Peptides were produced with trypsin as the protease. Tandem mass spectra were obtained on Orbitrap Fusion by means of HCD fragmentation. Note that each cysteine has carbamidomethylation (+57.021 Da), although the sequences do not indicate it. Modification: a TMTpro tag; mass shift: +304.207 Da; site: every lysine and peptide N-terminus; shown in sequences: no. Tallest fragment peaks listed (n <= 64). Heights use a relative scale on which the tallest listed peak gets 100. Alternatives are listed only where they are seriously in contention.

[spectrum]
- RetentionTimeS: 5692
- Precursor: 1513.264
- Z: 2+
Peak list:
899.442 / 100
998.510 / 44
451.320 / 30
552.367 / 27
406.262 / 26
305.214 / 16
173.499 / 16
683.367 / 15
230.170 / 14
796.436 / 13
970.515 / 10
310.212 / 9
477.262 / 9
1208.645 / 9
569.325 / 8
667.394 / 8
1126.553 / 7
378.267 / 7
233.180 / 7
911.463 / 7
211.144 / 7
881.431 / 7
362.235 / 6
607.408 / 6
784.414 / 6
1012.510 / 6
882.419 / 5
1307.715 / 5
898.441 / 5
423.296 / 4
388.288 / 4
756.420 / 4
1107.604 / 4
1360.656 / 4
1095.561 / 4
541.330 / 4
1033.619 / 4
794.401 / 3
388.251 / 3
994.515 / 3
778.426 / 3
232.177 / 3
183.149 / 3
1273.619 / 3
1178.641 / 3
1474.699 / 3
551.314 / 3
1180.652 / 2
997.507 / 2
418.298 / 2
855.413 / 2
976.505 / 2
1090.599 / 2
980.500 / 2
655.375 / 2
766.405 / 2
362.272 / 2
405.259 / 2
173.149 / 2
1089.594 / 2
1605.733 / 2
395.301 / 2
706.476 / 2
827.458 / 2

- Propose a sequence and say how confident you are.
  TYNTDVPLVLMNSFNTDEDTK
Est. probability: 0.99

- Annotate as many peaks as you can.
  899.442 = b5; 998.510 = b6; 451.320 = y1; 552.367 = y2; 406.262 = b1; 305.214 = tag ion; 683.367 = b3; 796.436 = y4; 970.515 = a6; 310.212 = internal-VPL; 1208.645 = b8; 569.325 = b2; 667.394 = y3; 1126.553 = y7; 378.267 = a1; 911.463 = y5; 211.144 = internal-PL; 881.431 = b5-H2O; 784.414 = b4; 1012.510 = y6; 882.419 = b5-NH3; 1307.715 = b9; 423.296 = internal-PLVL; 756.420 = a4; 1360.656 = y9; 1095.561 = b7; 541.330 = a2; 778.426 = y4-H2O; 183.149 = internal-PL-CO; 1273.619 = y8; 1474.699 = y10; 551.314 = b2-H2O; 1180.652 = a8; 980.500 = b6-H2O; 655.375 = a3; 766.405 = b4-H2O; 1605.733 = y11